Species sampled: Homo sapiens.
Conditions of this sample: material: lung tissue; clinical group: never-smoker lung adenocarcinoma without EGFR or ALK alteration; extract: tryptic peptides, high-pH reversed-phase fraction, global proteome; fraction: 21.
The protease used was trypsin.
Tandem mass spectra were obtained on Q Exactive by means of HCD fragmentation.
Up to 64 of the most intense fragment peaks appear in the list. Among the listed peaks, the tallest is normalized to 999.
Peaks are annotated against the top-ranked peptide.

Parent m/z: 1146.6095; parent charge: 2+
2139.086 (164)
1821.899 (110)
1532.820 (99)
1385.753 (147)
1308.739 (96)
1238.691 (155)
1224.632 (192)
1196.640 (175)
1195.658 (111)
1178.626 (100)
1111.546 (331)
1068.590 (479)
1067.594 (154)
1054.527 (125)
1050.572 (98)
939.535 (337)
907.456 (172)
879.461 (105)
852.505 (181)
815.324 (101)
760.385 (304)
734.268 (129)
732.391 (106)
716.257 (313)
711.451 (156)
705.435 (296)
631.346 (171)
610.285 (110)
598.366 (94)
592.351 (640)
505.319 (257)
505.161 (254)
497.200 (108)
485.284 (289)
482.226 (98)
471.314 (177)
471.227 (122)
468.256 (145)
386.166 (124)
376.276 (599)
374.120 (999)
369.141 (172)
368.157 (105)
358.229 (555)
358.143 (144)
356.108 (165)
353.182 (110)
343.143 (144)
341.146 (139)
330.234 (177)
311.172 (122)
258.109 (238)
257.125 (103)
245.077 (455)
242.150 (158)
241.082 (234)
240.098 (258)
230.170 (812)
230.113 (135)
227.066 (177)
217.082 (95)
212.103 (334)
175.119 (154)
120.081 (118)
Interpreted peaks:
175.119,y1
485.284,y4
598.366,y5
711.451,y6
1068.590,y9
1238.691,y11
1385.753,y12
1532.820,y13
1821.899,y15
358.229,b1
471.314,b2
631.346,b3
760.385,b4
907.456,b5
1054.527,b6
1111.546,b7
1224.632,b8
468.256,y4-17
1050.572,y9-18
330.234,a1
732.391,a4
879.461,a5
1196.640,a8
311.172,int. PNV
358.143,int. PME
471.227,int. IPME
120.081,imm(F)
230.170,intact tag
Candidate: [TMT6plex]-QLC[Carbamidomethyl]EFFGIPMEILPNVR
How sure: very strong
Mods: a TMT 6/10/11-plex tag on the N-terminus and carbamidomethylation on C3
Theoretical neutral mass: 2291.2009 Da
Precursor mass error: +1.5 ppm
Intensity explained: 42%
Backbone bonds with an ion: 12 of 16
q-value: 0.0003
Protein match: Glycerol kinase (GK, P32189)
Position in protein: 218-234
Precursor neutral mass: 2291.204 Da